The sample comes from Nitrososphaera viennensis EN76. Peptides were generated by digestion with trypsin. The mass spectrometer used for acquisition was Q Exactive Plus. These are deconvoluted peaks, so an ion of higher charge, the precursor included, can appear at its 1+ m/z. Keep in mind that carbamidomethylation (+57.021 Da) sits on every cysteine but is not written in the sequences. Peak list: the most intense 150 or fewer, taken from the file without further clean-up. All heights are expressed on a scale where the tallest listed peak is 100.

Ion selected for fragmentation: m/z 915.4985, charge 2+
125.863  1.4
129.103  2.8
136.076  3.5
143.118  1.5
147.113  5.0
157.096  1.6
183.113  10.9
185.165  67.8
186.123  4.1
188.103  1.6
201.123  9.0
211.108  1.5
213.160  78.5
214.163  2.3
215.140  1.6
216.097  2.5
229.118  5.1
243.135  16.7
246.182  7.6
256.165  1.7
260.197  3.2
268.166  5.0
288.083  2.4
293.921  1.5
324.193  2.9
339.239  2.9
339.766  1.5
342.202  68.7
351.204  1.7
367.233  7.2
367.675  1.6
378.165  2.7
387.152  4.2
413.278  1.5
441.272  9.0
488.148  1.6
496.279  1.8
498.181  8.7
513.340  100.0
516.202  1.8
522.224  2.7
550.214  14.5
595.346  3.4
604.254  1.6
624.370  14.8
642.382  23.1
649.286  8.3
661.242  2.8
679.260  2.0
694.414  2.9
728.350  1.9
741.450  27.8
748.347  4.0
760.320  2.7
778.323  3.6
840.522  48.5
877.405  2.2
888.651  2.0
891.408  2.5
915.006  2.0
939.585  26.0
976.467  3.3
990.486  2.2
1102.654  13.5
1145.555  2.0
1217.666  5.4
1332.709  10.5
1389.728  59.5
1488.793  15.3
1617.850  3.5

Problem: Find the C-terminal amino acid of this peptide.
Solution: K, that is, lysine.

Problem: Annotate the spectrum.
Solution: 147.113: y(1) +K; 246.182: y(2) +V; 513.340: y(5) +PGI; 642.382: y(6) +E; 741.450: y(7) +V; 840.522: y(8) +V; 939.585: y(9) +V; 1102.654: y(10) +Y; 1217.666: y(11) +D; 1332.709: y(12) +D; 1389.728: y(13) +G; 1488.793: y(14) +V; 1617.850: y(15) +E; 213.160: b(2) +VL; 342.202: b(3) +E; 441.272: b(4) +V; 728.350: b(7) +GDD; 891.408: b(8) +Y; 990.486: b(9) +V; 129.103: y(1)-H2O; 624.370: y(6)-H2O; 324.193: b(3)-H2O; 185.165: a(2); 413.278: a(4); 157.096: int VG; 201.123: int EV-CO; 211.108: int EV-H2O; 215.140: int LE-CO; 229.118: int EV; 243.135: int LE; 268.166: int PGI; 288.083: int GDD; 367.233: int PGIV; 378.165: int DYV; 387.152: int VGDD; 136.076: imm Y; 214.163: b(2) M+1

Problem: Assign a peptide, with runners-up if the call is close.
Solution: VLEVGDDYVVVEPGIVK (99%)

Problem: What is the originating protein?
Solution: D-lactate dehydrogenase (cytochrome) (NVIE_003810, A0A060HG47), residues 91 to 107.

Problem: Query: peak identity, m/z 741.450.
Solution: You are looking at y(7) at m/z 741.450, which corresponds to the last 7 residues (VEPGIVK), charge 1+.

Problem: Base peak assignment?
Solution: m/z: 513.340 | Ion: y(5) | Description: the last 5 residues (PGIVK), charge 1+

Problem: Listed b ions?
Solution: b2, b3, b4, b7, b8 and b9.